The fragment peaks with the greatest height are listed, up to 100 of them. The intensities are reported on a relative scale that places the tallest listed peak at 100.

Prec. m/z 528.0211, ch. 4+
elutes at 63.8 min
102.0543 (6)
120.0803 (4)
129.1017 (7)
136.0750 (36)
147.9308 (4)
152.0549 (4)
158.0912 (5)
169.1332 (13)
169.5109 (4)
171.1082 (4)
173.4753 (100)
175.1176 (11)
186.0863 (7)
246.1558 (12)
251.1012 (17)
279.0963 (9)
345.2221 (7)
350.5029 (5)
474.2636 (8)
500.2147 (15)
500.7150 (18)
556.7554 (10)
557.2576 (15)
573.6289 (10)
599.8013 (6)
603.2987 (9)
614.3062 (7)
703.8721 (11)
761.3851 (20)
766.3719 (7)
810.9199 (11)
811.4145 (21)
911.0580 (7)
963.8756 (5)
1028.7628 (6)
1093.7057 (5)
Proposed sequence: DYIPVDQEELRDYVKAR [strong, 90%]
PTMs: none
Matched intensity: 31%
Bonds covered: 6 of 16
From protein: Cytoplasmic dynein 1 heavy chain 1 (DYNC1H1, Q14204)
Protein positions: 2880-2896
Species: Homo sapiens
Measured neutral mass: 2108.055 Da
Residues the ladder does not order: D1-Y2, I3-P4, Q7-K15
Ions assigned:
102.0543: imm. E
136.0750: imm. Y
158.0912: y1-NH3
175.1176: y1
246.1558: y2
251.1012: a2
279.0963: b2
703.8721: y11^2+
761.3851: y12^2+
810.9199: y13^2+

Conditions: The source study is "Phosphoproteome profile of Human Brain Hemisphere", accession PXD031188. The material is from Homo sapiens. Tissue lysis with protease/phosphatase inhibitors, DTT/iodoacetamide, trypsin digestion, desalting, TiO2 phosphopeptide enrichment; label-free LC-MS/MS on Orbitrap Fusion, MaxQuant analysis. Sample conditions: material: brain, frontal cortex; hemisphere: left; extract: TiO2 phosphopeptide enrichment. Proteins were cut into peptides with trypsin. The mass spectrometer used was Orbitrap Fusion, with HCD as the fragmentation method.